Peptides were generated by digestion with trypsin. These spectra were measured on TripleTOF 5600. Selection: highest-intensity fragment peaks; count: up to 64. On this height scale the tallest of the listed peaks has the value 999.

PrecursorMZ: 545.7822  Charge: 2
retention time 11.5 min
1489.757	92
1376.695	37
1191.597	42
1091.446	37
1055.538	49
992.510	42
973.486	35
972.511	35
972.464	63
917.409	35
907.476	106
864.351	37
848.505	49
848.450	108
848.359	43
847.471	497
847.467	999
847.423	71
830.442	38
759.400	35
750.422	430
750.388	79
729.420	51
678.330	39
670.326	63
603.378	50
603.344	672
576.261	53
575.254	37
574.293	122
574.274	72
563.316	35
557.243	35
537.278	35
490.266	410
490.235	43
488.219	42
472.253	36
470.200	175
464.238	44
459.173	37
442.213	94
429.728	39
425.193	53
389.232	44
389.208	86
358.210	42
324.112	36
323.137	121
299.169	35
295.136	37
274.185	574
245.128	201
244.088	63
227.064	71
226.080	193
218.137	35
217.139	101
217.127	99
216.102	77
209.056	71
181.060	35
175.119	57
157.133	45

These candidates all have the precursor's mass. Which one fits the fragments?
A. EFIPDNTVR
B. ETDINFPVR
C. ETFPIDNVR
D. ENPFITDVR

Option: D; peptide: ENPFITDVR.

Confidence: near certain, 99%
Peak identities:
- 175.119: y1
- 216.102: a2
- 226.080: b2-H2O
- 227.064: b2-NH3
- 245.128: PF internal
- 274.185: y2
- 323.137: b3-H2O
- 358.210: PFI internal
- 389.208: y3
- 470.200: b4-H2O
- 472.253: y4-H2O
- 488.219: b4
- 490.266: y4
- 603.344: y5
- 750.422: y6
- 830.442: y7-NH3
- 847.467: y7